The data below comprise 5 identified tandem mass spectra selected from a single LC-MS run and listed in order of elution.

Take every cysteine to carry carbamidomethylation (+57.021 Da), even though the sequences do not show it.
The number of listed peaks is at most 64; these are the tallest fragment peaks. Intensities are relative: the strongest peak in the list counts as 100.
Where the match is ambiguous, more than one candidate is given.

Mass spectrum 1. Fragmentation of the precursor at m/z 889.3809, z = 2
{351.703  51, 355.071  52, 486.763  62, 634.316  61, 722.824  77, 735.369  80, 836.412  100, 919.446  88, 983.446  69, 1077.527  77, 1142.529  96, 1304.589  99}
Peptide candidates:
1) ADSAEYSAM(ox)TTGGQSSAK (90%)
Precursor error: +0.0 ppm; Backbone bonds with an ion: 5 of 17; Protein: Myosin-binding protein C, slow-type (Mybpc1, A0A571BEN1); Location: 395-412
Interpreted peaks:
{351.703  51 [unknown], 355.071  52 [unknown], 486.763  62 [unknown], 634.316  61 [y7], 722.824  77 [unknown], 735.369  80 [y8], 836.412  100 [y9], 919.446  88 [y10-CH4SO], 983.446  69 [y10], 1077.527  77 [unknown], 1142.529  96 [unknown], 1304.589  99 [y13]}

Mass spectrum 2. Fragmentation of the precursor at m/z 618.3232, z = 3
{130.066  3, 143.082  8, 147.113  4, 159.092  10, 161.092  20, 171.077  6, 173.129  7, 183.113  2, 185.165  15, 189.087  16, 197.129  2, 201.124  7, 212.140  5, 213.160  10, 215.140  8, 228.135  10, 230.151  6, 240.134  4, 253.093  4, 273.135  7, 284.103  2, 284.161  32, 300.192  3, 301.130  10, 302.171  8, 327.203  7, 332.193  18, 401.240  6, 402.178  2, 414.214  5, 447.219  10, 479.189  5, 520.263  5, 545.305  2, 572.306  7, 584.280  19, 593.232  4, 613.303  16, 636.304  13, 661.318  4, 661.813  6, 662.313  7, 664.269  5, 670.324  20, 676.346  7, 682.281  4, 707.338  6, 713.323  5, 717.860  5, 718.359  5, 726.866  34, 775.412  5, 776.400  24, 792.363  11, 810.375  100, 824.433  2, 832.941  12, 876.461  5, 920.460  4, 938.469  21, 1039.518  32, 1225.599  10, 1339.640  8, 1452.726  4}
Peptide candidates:
1) TSLVLNWTKPEHDGGAK (99%)
Precursor error: -0.1 ppm; Backbone bonds with an ion: 14 of 16; Protein: Titin (Ttn, A2ASS6); Location: 15787-15803
Interpreted peaks:
{130.066  3 [unknown], 143.082  8 [unknown], 147.113  4 [y1], 159.092  10 [immonium W], 161.092  20 [a2], 171.077  6 [b2-H2O], 173.129  7 [unknown], 183.113  2 [unknown], 185.165  15 [internal LV-CO], 189.087  16 [b2], 197.129  2 [unknown], 201.124  7 [y2-NH3], 212.140  5 [internal TK-H2O], 213.160  10 [internal LV], 215.140  8 [unknown], 228.135  10 [internal LN], 230.151  6 [internal TK], 240.134  4 [unknown], 253.093  4 [internal HD], 273.135  7 [internal NW-CO], 284.103  2 [unknown], 284.161  32 [b3-H2O], 300.192  3 [internal SLV], 301.130  10 [internal NW], 302.171  8 [b3], 327.203  7 [internal VLN], 332.193  18 [y4], 401.240  6 [b4], 402.178  2 [internal NWT], 414.214  5 [internal LNW], 447.219  10 [y5], 479.189  5 [internal PEHD], 520.263  5 [y10^2], 545.305  2 [unknown], 572.306  7 [unknown], 584.280  19 [y6], 593.232  4 [internal PEHDGG], 613.303  16 [y11^2], 636.304  13 [unknown], 661.318  4 [y12-H2O^2], 661.813  6 [y12-NH3^2], 662.313  7 [y12-NH3^2 M+1], 664.269  5 [unknown], 670.324  20 [y12^2], 676.346  7 [unknown], 682.281  4 [unknown], 707.338  6 [unknown], 713.323  5 [y7], 717.860  5 [y13-H2O^2], 718.359  5 [y13-NH3^2], 726.866  34 [y13^2], 775.412  5 [unknown], 776.400  24 [y14^2], 792.363  11 [y8-H2O], 810.375  100 [y8], 824.433  2 [y15-NH3^2], 832.941  12 [y15^2], 876.461  5 [y16^2], 920.460  4 [y9-H2O], 938.469  21 [y9], 1039.518  32 [y10], 1225.599  10 [y11], 1339.640  8 [y12], 1452.726  4 [y13]}

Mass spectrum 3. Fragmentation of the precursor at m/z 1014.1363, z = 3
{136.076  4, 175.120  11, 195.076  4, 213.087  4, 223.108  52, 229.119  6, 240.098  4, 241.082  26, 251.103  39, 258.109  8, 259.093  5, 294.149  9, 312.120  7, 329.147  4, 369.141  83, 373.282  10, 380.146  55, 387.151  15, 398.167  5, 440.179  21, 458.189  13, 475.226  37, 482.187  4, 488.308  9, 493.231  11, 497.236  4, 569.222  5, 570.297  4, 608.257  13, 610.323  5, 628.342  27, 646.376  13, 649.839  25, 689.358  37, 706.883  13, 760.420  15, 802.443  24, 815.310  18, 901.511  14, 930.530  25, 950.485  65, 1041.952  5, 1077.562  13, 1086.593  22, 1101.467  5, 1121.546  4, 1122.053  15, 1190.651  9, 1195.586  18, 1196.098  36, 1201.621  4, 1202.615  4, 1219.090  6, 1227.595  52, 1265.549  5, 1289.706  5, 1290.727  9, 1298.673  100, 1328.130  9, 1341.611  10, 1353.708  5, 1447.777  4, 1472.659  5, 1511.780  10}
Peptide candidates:
1) EEQAEPDGTEEADKSAYLM(ox)GLNSADLLK (99%)
Precursor error: +0.1 ppm; Backbone bonds with an ion: 14 of 27; Protein: Myosin-7 (Myh7, Q91Z83); Location: 370-397
Interpreted peaks:
{136.076  4 [immonium Y], 175.120  11 [unknown], 195.076  4 [unknown], 213.087  4 [unknown], 223.108  52 [unknown], 229.119  6 [unknown], 240.098  4 [unknown], 241.082  26 [b2-H2O], 251.103  39 [unknown], 258.109  8 [unknown], 259.093  5 [b2], 294.149  9 [unknown], 312.120  7 [unknown], 329.147  4 [internal EQA], 369.141  83 [b3-H2O], 373.282  10 [y3], 380.146  55 [unknown], 387.151  15 [b3], 398.167  5 [unknown], 440.179  21 [b4-H2O], 458.189  13 [b4], 475.226  37 [unknown], 482.187  4 [unknown], 488.308  9 [y4], 493.231  11 [unknown], 497.236  4 [unknown], 569.222  5 [b5-H2O], 570.297  4 [unknown], 608.257  13 [unknown], 610.323  5 [unknown], 628.342  27 [unknown], 646.376  13 [y6], 649.839  25 [unknown], 689.358  37 [unknown], 706.883  13 [unknown], 760.420  15 [y7], 802.443  24 [unknown], 815.310  18 [unknown], 901.511  14 [unknown], 930.530  25 [y9], 950.485  65 [unknown], 1041.952  5 [unknown], 1077.562  13 [y10], 1086.593  22 [unknown], 1101.467  5 [unknown], 1121.546  4 [y21^2], 1122.053  15 [unknown], 1190.651  9 [y11], 1195.586  18 [y23-CH4SO^2], 1196.098  36 [y23-CH4SO^2 M+1], 1201.621  4 [unknown], 1202.615  4 [unknown], 1219.090  6 [unknown], 1227.595  52 [y23^2], 1265.549  5 [unknown], 1289.706  5 [y12-CH4SO], 1290.727  9 [unknown], 1298.673  100 [unknown], 1328.130  9 [unknown], 1341.611  10 [unknown], 1353.708  5 [y12], 1447.777  4 [y14-CH4SO], 1472.659  5 [unknown], 1511.780  10 [y14]}

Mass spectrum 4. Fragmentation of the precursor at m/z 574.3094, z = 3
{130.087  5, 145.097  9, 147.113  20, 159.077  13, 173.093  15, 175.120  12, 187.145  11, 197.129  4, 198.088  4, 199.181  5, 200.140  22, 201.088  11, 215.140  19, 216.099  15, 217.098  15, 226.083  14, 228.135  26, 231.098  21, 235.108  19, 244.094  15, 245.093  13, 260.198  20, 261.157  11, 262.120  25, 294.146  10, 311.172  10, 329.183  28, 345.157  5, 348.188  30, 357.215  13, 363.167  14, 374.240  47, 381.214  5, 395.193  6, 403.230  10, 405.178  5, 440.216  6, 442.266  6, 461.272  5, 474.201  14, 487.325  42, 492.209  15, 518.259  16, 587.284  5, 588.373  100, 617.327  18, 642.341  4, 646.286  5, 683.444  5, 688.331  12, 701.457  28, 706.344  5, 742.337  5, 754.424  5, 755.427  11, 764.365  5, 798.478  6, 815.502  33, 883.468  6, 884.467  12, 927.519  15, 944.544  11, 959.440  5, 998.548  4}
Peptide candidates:
1) FNTEITAENLTINLK (99%)
Precursor error: +1.2 ppm; Backbone bonds with an ion: 12 of 14; Protein: Titin (Ttn, A2ASS6); Location: 28312-28326
Interpreted peaks:
{130.087  5 [y1-NH3], 145.097  9 [internal TA-CO], 147.113  20 [y1], 159.077  13 [unknown], 173.093  15 [internal TA], 175.120  12 [unknown], 187.145  11 [internal IT-CO], 197.129  4 [internal IT-H2O], 198.088  4 [internal NT-H2O], 199.181  5 [unknown], 200.140  22 [internal NL-CO], 201.088  11 [internal AE], 215.140  19 [internal IT], 216.099  15 [internal NT], 217.098  15 [unknown], 226.083  14 [internal EN-H2O], 228.135  26 [internal NL], 231.098  21 [internal TE], 235.108  19 [unknown], 244.094  15 [internal EN], 245.093  13 [b2-NH3], 260.198  20 [y2], 261.157  11 [unknown], 262.120  25 [b2], 294.146  10 [unknown], 311.172  10 [internal NLT-H2O], 329.183  28 [internal NLT], 345.157  5 [b3-H2O], 348.188  30 [unknown], 357.215  13 [y3-NH3], 363.167  14 [b3], 374.240  47 [y3], 381.214  5 [unknown], 395.193  6 [unknown], 403.230  10 [unknown], 405.178  5 [unknown], 440.216  6 [unknown], 442.266  6 [internal NLTI], 461.272  5 [unknown], 474.201  14 [b4-H2O], 487.325  42 [y4], 492.209  15 [b4], 518.259  16 [unknown], 587.284  5 [b5-H2O], 588.373  100 [y5], 617.327  18 [unknown], 642.341  4 [unknown], 646.286  5 [unknown], 683.444  5 [y6-H2O], 688.331  12 [b6-H2O], 701.457  28 [y6], 706.344  5 [b6], 742.337  5 [unknown], 754.424  5 [unknown], 755.427  11 [unknown], 764.365  5 [unknown], 798.478  6 [y7-NH3], 815.502  33 [y7], 883.468  6 [unknown], 884.467  12 [unknown], 927.519  15 [y8-NH3], 944.544  11 [y8], 959.440  5 [unknown], 998.548  4 [y9-NH3]}

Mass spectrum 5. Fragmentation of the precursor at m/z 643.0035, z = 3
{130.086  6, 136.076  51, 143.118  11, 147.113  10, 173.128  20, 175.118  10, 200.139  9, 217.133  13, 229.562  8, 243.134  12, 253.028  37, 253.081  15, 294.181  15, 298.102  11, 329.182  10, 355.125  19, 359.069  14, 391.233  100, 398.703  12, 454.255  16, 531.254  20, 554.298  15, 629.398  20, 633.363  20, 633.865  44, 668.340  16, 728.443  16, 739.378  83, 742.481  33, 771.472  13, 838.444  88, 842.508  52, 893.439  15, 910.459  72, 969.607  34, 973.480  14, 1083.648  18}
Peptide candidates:
1) YGVGPGITSASVVANYPFK (90%)
Precursor error: -0.0 ppm; Backbone bonds with an ion: 8 of 18; Protein: Titin (Ttn, A2ASS6); Location: 23028-23046
Interpreted peaks:
{130.086  6 [y1-NH3], 136.076  51 [immonium Y], 143.118  11 [unknown], 147.113  10 [y1], 173.128  20 [unknown], 175.118  10 [unknown], 200.139  9 [unknown], 217.133  13 [unknown], 229.562  8 [unknown], 243.134  12 [unknown], 253.028  37 [unknown], 253.081  15 [unknown], 294.181  15 [y2], 298.102  11 [unknown], 329.182  10 [unknown], 355.125  19 [unknown], 359.069  14 [unknown], 391.233  100 [y3], 398.703  12 [unknown], 454.255  16 [unknown], 531.254  20 [b6], 554.298  15 [y4], 629.398  20 [unknown], 633.363  20 [unknown], 633.865  44 [unknown], 668.340  16 [y5], 728.443  16 [unknown], 739.378  83 [y6], 742.481  33 [unknown], 771.472  13 [unknown], 838.444  88 [y7], 842.508  52 [unknown], 893.439  15 [unknown], 910.459  72 [unknown], 969.607  34 [unknown], 973.480  14 [unknown], 1083.648  18 [unknown]}

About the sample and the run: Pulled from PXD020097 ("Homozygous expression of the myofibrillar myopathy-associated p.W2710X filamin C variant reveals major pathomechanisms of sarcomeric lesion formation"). In terms of species, the sample is from Mus musculus. The proteins underwent trypsin digestion. Instrument = Q Exactive.